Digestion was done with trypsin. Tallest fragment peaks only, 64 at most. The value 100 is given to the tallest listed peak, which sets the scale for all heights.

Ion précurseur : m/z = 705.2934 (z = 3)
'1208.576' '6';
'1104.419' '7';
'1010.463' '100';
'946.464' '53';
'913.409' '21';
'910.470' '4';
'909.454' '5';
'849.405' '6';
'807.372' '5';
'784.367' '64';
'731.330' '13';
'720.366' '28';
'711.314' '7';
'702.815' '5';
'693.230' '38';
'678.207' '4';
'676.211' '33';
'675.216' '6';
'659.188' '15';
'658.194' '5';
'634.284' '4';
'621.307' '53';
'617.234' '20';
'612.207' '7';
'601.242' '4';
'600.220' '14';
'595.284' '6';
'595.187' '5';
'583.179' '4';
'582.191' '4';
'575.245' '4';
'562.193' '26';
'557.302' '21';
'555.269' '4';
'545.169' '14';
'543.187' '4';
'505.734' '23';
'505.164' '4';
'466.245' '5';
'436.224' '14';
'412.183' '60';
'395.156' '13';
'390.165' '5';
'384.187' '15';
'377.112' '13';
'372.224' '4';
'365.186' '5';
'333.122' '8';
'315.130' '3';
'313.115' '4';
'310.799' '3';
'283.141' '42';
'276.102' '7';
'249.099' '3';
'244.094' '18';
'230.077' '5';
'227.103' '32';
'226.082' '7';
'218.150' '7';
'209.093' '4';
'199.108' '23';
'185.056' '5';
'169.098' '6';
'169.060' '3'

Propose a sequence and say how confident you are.
DNM(ox)QGMPANEPEYGQAM(ox)AK (99%)

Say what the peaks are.
169.10: PA internal
199.11: EP-CO internal
209.09: EP-H2O internal
218.15: y2
226.08: NE-H2O internal
227.10: EP internal
230.08: b2
244.09: NE internal
276.10: M(ox)Q internal
283.14: PAN internal
313.12: b3-CH4SO
315.13: ANE internal
333.12: M(ox)QG internal
365.19: y3
372.22: y4-CH4SO
377.11: b3
390.17: PEY internal
412.18: PANE internal
436.22: y4
505.16: b4
505.73: y9^2
545.17: b5-NH3
557.30: y6-CH4SO
562.19: b5
575.25: PEYGQ internal
621.31: y6
675.22: b6-H2O
676.21: b6-NH3
693.23: b6
702.82: y13-NH3^2
711.31: y13^2
720.37: y7-CH4SO
784.37: y7
849.41: y8-CH4SO
913.41: y8
946.46: y9-CH4SO
1010.46: y9
1104.42: b10

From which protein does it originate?
Fumarate reductase flavoprotein subunit (HGK51_00890, A0ABD7CAV3, Helicobacter pylori), residues 366 to 384 (shared; other genes: 10).

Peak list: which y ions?
y2, y3, y4, y6, y7, y8, y9 and y13.

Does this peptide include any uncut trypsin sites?
None.

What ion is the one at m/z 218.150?
The ion y2 gives the peak at m/z 218.150; it corresponds to the last 2 residues (AK), charge 1+.